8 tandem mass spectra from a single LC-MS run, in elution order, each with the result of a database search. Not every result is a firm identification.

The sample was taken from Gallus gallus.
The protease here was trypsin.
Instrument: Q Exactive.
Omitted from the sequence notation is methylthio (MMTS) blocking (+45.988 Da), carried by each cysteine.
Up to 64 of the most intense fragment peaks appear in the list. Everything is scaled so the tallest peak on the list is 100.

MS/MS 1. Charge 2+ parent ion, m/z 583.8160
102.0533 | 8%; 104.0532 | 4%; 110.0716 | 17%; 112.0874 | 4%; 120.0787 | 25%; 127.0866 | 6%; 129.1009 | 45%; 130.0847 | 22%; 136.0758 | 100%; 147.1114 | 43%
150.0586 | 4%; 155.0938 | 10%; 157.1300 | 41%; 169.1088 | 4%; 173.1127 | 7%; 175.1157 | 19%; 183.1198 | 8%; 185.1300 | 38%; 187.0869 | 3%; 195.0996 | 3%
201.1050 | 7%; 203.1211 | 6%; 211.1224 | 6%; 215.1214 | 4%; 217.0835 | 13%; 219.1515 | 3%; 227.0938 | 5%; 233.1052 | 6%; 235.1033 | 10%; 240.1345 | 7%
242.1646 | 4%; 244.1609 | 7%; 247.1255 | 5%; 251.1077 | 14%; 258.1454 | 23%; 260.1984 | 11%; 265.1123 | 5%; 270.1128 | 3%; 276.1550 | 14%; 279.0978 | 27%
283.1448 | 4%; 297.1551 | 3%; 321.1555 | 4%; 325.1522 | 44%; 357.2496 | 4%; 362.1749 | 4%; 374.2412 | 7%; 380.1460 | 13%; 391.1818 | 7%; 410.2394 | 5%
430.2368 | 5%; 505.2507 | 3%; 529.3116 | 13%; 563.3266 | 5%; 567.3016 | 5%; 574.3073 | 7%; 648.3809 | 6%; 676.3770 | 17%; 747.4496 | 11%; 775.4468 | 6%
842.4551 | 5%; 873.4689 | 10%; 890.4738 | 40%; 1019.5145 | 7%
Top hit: RSSVVFVDEK selected as M+1 (0.99)
Theoretical neutral mass: 1164.6139 Da | Order taken from the database: R1-V4
Identified fragments: y1-H2O at 129.1009; y1 at 147.1114; b8 at 890.4738; imm F at 120.0787; y2-H2O at 258.1454; y1-NH3 at 130.0847; b6 at 676.3770; y2 at 276.1550; b5 at 529.3116; a7 at 747.4496; imm E at 102.0533; b9 at 1019.5145; precursor-H2O++ at 574.3073; y3 at 391.1818; b7 at 775.4468; a6 at 648.3809; b4 at 430.2368; imm R-NH3 at 112.0874

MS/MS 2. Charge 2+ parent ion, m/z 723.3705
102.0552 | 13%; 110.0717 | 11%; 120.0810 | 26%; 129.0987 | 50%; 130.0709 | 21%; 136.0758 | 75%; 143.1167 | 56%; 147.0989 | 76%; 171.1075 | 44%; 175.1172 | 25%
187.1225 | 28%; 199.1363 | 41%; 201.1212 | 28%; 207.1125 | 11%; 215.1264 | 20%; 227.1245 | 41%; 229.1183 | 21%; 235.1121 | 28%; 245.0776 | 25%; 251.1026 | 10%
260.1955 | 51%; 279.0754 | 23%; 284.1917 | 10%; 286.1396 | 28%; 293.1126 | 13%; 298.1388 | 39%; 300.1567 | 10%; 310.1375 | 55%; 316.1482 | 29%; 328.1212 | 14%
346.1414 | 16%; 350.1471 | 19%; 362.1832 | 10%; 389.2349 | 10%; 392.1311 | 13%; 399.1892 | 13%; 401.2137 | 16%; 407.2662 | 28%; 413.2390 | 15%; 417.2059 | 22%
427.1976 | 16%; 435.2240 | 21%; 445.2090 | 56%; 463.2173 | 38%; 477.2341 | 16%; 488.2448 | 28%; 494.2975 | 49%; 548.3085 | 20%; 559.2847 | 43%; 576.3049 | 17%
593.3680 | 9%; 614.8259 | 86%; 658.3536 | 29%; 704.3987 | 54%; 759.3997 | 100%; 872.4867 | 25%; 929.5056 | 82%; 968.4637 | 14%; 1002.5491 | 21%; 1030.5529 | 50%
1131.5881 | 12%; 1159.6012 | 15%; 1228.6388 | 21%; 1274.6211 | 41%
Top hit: AVDETGITVASPER selected as M+1 (0.99)
Theoretical neutral mass: 1443.7205 Da | Order taken from the database: A1-V2, P12-E13
Identified fragments: y7 at 759.3997; y9 at 929.5056; a2 at 143.1167; y10 at 1030.5529; y5 at 559.2847; y12 at 1274.6211; y6 at 658.3536; y4 at 488.2448; b3 at 286.1396; y8 at 872.4867; y1 at 175.1172; y3 at 401.2137; y11 at 1159.6012; imm E at 102.0552

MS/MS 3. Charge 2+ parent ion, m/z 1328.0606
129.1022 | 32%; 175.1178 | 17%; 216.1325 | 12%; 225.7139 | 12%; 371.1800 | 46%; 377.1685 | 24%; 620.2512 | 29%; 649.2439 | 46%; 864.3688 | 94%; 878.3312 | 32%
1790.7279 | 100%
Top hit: PTGDYDSKPSWADQVEEEGGEDDK selected as M+1 (0.60)
Identified fragments: y16 at 1790.7279; b8 at 864.3688; b6 at 649.2439; y1-H2O at 129.1022; y8 at 878.3312; y6 at 620.2512; y3 at 377.1685; int. SK at 216.1325

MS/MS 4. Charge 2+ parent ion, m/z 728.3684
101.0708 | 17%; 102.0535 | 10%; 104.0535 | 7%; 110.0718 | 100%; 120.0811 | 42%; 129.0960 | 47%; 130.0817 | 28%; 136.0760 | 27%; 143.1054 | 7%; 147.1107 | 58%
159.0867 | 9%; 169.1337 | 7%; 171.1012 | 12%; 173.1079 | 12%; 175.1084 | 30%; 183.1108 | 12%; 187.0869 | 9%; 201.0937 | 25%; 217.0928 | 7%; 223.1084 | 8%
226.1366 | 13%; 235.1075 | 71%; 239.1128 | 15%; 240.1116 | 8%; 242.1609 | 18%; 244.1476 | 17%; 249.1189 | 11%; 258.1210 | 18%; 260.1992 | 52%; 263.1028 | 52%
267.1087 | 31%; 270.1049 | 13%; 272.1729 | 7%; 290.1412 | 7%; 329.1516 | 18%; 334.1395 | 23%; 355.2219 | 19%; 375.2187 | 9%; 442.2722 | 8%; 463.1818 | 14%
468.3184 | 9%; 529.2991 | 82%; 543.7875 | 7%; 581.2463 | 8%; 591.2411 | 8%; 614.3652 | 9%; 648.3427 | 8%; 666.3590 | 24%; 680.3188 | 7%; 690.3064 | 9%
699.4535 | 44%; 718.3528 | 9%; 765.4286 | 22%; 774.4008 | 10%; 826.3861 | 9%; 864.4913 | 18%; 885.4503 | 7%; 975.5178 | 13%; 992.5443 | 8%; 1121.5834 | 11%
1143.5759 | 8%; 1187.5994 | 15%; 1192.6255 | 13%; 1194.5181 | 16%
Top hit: DFAEQVVHPGDLK selected as M+1 (0.99)
Theoretical neutral mass: 1453.7201 Da | Order taken from the database: D1-F2, P9-G10
Identified fragments: imm H at 110.0718; y5 at 529.2991; a2 at 235.1075; y1 at 147.1107; y2 at 260.1992; b2 at 263.1028; imm F at 120.0811; y6 at 666.3590; b3 at 334.1395; y7 at 765.4286; y8 at 864.4913; imm Q at 101.0708; b4 at 463.1818; y11 at 1192.6255; y9-NH3 at 975.5178; y10 at 1121.5834; imm E at 102.0535; y3 at 375.2187; b6 at 690.3064; y6-H2O at 648.3427; b5 at 591.2411; y9 at 992.5443

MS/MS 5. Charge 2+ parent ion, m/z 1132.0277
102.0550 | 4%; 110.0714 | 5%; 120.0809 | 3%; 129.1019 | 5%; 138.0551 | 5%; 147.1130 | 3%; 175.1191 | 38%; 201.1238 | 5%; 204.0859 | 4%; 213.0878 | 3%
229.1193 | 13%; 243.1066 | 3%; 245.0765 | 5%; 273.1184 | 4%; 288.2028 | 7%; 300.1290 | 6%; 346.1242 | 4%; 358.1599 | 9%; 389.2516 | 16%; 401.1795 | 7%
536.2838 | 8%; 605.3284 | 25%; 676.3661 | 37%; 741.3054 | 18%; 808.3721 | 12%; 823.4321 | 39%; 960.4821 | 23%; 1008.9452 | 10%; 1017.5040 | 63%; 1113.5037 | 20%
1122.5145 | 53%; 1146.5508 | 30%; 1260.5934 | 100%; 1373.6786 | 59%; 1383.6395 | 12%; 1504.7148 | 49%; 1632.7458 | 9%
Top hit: LDETGNQMINEGHFASETIR selected as M+1 (0.99)
Theoretical neutral mass: 2261.0383 Da | Order taken from the database: L1-D2, T4-Q7, S16-E17
Identified fragments: y11 at 1260.5934; y9 at 1017.5040; y12 at 1373.6786; precursor-H2O++ at 1122.5145; y13 at 1504.7148; y7 at 823.4321; y1 at 175.1191; y6 at 676.3661; y10 at 1146.5508; y5 at 605.3284; y8 at 960.4821; b7-NH3 at 741.3054; y3 at 389.2516; b2 at 229.1193; y14-NH3++ at 808.3721; y18-NH3++ at 1008.9452; b3 at 358.1599; y2 at 288.2028; int. TGNQ at 401.1795; int. GNQ at 300.1290; a2 at 201.1238; int. DE at 245.0765; imm H at 110.0714; int. DET at 346.1242; int. TGN at 273.1184; imm E at 102.0550; int. NQ at 243.1066; imm F at 120.0809

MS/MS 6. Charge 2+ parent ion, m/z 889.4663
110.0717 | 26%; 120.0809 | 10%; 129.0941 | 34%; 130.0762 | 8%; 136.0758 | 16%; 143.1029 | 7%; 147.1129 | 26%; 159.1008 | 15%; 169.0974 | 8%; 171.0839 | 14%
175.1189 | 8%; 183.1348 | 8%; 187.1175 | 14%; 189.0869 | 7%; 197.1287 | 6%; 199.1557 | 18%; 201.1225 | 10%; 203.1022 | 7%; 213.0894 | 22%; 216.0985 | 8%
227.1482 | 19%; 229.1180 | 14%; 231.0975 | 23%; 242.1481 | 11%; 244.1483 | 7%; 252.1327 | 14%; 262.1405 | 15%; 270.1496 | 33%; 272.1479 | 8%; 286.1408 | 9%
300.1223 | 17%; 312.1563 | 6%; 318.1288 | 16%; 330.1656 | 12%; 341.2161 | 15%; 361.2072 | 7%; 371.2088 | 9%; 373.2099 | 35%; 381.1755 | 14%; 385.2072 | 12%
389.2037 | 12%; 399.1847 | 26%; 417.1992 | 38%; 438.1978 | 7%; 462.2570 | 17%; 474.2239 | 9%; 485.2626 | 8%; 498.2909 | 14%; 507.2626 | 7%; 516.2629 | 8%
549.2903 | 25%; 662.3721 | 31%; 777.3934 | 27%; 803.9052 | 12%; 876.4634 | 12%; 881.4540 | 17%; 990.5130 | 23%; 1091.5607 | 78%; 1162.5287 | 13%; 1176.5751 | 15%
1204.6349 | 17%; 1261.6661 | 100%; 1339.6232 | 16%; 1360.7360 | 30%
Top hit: VSTEVGITNVDLSTVDK selected as M+1 (0.99)
Theoretical neutral mass: 1775.9153 Da | Order taken from the database: V1-E4
Identified fragments: y12 at 1261.6661; y10 at 1091.5607; b4 at 417.1992; b3-H2O at 270.1496; y6 at 662.3721; y13 at 1360.7360; y7 at 777.3934; b4-H2O at 399.1847; y1 at 147.1129; y5 at 549.2903; int. TE at 231.0975; y9 at 990.5130; int. TE-H2O at 213.0894; y11 at 1204.6349; y4 at 462.2570; int. STE-H2O at 300.1223; int. STE at 318.1288; y2 at 262.1405; int. EV at 229.1180; y8 at 876.4634; a4 at 389.2037; int. TEV at 330.1656; int. LS at 201.1225; int. EVG at 286.1408; b5 at 516.2629; int. TN at 216.0985; b2-H2O at 169.0974; int. TE-CO at 203.1022; y3 at 361.2072; int. ST at 189.0869; int. TEV-H2O at 312.1563

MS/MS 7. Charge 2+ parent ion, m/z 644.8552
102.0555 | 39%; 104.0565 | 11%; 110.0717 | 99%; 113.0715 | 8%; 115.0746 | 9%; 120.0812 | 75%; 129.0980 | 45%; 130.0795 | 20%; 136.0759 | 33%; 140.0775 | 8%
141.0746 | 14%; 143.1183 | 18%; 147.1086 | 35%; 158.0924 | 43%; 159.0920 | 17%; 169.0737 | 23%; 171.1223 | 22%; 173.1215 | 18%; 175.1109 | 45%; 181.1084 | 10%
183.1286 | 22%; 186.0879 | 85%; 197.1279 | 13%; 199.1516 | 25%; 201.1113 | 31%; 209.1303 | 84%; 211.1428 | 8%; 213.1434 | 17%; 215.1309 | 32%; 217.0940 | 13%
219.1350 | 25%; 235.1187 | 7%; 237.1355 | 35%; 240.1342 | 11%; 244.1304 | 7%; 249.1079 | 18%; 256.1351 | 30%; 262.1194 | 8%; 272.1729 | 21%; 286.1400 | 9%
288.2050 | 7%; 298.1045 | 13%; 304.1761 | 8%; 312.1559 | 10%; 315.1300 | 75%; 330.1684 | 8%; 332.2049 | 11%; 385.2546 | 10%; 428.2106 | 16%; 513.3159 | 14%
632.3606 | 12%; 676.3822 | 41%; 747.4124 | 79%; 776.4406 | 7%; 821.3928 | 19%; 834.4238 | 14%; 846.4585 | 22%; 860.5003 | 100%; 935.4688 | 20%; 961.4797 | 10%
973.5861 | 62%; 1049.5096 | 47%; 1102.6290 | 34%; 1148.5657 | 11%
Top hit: NAEILAYQLPR selected as M+1 (0.99)
Theoretical neutral mass: 1286.6983 Da | Order taken from the database: N1-A2, P10-R11
Identified fragments: y7 at 860.5003; b2 at 186.0879; y6 at 747.4124; b3 at 315.1300; y8 at 973.5861; a2 at 158.0924; y5 at 676.3822; imm E at 102.0555; y9 at 1102.6290; imm Y at 136.0759; y2 at 272.1729; b4 at 428.2106; y4 at 513.3159; b3-NH3 at 298.1045; y3 at 385.2546

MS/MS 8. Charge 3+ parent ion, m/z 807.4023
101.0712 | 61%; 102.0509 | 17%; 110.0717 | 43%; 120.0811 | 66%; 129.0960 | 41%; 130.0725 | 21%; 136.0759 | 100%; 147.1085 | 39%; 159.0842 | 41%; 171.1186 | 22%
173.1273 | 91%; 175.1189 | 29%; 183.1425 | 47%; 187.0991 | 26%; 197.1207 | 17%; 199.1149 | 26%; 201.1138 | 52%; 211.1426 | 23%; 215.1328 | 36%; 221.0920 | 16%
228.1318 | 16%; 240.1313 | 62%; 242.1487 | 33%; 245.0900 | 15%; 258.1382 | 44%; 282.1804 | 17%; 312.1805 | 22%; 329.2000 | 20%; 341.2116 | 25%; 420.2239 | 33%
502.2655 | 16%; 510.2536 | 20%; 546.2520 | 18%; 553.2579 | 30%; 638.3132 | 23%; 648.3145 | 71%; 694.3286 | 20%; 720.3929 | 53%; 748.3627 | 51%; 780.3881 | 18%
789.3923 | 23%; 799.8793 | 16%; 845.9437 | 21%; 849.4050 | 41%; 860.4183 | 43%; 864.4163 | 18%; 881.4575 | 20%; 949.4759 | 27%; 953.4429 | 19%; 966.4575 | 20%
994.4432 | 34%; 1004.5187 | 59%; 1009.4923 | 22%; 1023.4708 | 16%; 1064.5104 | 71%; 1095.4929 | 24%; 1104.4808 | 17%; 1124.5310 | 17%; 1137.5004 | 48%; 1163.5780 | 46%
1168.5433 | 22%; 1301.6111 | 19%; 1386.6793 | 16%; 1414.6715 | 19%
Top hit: SIQSNEALQNDLQMKPISFEK (0.40) or TGELPEREPEYIPWTASSSLR selected as M+2 (0.25)
Another sequence also explains some of the peaks.
Identified fragments (best match): a2 at 173.1273; b19-NH3++ at 1064.5104; imm F at 120.0811; imm Q at 101.0712; y6 at 720.3929; y13++ at 789.3923; y14++ at 845.9437; y15++ at 881.4575; y4 at 510.2536; y13-H2O++ at 780.3881